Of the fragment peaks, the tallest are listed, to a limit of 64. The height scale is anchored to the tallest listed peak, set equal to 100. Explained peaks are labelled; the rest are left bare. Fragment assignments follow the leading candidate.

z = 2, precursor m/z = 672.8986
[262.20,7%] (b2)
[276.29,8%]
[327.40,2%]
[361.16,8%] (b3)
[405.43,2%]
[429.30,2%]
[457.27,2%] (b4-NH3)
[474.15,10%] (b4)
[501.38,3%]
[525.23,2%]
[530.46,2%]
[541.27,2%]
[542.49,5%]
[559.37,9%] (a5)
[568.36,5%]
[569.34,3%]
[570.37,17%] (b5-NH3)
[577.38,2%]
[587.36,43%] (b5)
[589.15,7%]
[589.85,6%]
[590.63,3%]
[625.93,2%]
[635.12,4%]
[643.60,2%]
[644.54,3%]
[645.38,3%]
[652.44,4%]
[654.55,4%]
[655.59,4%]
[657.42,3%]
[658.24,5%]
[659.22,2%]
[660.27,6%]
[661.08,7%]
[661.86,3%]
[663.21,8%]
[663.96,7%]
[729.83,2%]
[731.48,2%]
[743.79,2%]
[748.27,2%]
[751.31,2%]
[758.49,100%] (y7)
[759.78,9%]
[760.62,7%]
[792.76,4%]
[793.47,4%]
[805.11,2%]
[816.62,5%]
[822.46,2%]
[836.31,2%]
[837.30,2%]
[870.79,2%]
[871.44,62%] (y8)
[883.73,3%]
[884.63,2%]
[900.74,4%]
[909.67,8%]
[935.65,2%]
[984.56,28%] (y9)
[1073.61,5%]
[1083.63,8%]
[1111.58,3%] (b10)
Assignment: FNVLIPNTIVSK
Estimated confidence: confident
Elemental formula: C63H105N15O17 | Theoretical neutral mass: 1343.7813 Da | Error: +1.0 ppm | Intensity explained: 59% | Backbone bonds with an ion: 5 of 11 | Measured neutral mass: 1343.783 Da

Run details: Organisms in this study: Bathymodiolus thermophilus and Bathymodiolus azoricus. Experimental condition: material: gill tissue. Digestion enzyme: trypsin. Fragment masses are of low resolution, good to about 0.5 m/z.